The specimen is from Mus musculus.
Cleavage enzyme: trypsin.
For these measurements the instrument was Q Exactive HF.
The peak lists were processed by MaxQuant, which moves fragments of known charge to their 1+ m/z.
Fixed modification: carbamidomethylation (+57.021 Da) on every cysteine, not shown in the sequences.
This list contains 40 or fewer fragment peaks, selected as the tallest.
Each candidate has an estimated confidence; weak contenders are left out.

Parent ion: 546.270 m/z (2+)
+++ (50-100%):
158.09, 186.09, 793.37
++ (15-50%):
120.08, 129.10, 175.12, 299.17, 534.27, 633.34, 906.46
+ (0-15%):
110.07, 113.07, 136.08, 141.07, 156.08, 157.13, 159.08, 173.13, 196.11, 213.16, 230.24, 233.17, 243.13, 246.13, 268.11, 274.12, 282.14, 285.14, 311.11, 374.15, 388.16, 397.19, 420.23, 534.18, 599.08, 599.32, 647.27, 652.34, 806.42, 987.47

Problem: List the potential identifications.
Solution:
1) NAICVNCIK: 0.99

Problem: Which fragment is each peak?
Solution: 420.23 (y3), 534.27 (y4), 633.34 (y5), 793.37 (y6), 397.19 (y6 2+), 906.46 (y7), 186.09 (b2), 299.17 (b3), 129.10 (y1-H2O), 282.14 (b3-NH3), 158.09 (a2), 246.13 (IC-CO internal), 274.12 (IC internal), 374.15 (CVN internal), 388.16 (NCI internal), 534.18 (CVNC internal)

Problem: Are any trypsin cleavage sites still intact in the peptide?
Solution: The peptide contains none.

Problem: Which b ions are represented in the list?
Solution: b2 and b3.

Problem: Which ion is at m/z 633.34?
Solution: The ion y5 accounts for m/z 633.34: the last 5 residues (VNCIK), charge 1+.

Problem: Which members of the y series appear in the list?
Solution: y3, y4, y5, y6 and y7.